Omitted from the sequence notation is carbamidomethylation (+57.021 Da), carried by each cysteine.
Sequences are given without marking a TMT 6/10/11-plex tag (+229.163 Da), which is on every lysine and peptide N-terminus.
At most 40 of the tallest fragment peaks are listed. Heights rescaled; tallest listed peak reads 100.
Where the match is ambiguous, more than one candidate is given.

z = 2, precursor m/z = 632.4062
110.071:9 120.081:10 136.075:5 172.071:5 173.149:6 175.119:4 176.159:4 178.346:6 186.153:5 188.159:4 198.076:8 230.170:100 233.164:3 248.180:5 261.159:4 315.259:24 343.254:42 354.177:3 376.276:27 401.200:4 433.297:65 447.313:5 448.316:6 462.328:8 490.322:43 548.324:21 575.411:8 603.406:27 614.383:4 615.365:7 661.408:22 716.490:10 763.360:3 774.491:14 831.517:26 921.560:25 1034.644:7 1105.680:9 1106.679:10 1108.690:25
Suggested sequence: LFIIDGK, 99%
Precursor mass error: -2.0 ppm
Explained intensity: 77%
Cleavages seen: 6 of 6
Source protein: Peroxiredoxin-2 (PRDX2, P32119)
Position in protein: 129-135
Residues whose order the peaks leave open: none
Peak identities: 376.276 y(1), 433.297 y(2), 548.324 y(3), 661.408 y(4), 774.491 y(5), 921.560 y(6), 343.254 b(1), 490.322 b(2), 603.406 b(3), 716.490 b(4), 831.517 b(5), 315.259 a(1), 462.328 a(2), 575.411 a(3), 233.164 internal-FI-CO, 261.159 internal-FI, 120.081 imm. F, 230.170 tag ion

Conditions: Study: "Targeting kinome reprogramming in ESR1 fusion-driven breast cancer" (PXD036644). Species in the dataset: Homo sapiens and Mus musculus. Sample details: material: patient-derived xenograft tumor; clinical group: ER-positive breast cancer; fraction: 04. Digest: trypsin. Instrument: LTQ Orbitrap, HCD.